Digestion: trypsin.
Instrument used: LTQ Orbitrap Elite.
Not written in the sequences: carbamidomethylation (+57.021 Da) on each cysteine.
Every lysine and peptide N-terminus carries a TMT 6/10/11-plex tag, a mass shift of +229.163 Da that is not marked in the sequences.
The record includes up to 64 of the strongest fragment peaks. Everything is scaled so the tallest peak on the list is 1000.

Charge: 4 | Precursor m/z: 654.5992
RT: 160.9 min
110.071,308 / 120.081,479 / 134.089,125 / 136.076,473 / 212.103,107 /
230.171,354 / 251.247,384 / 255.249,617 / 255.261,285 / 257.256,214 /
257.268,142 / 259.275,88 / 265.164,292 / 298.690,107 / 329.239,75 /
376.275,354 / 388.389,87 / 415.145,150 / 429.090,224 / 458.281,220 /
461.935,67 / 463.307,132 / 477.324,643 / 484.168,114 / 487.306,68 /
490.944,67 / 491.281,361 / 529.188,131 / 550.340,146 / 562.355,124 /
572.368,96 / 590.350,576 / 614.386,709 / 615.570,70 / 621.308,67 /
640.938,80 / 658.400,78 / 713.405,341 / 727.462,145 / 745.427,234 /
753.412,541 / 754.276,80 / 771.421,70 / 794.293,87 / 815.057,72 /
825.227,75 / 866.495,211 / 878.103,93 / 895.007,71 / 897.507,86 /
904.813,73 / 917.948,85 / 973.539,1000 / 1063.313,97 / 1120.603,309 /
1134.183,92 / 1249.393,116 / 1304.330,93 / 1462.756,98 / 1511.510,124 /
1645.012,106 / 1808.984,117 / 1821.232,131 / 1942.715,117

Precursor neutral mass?
(m/z − 1.00728) × 4 = 2614.368 Da.

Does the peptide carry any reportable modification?
No modifications to list.

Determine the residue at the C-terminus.
Lysine [K].

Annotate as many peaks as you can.
- immonium F, 120.081
- immonium Y, 136.076
- whole tag, 230.171
- y1, 376.275
- PDSD internal, 415.145
- y2, 463.307
- b2, 491.281
- PDSDN internal, 529.188
- y3, 550.340
- a3, 562.355
- b3, 590.350
- y4, 713.405
- b4, 753.412
- b5, 866.495

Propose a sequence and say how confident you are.
FNVYLLPDSDNPNAIYSSK
Conf.: firm

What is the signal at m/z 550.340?
The peak at m/z 550.340 is y3: the last 3 residues (SSK), charge 1+.

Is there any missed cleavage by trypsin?
Count: 0.

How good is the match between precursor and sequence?
Calculated m/z: 654.5994; error: -0.3 ppm.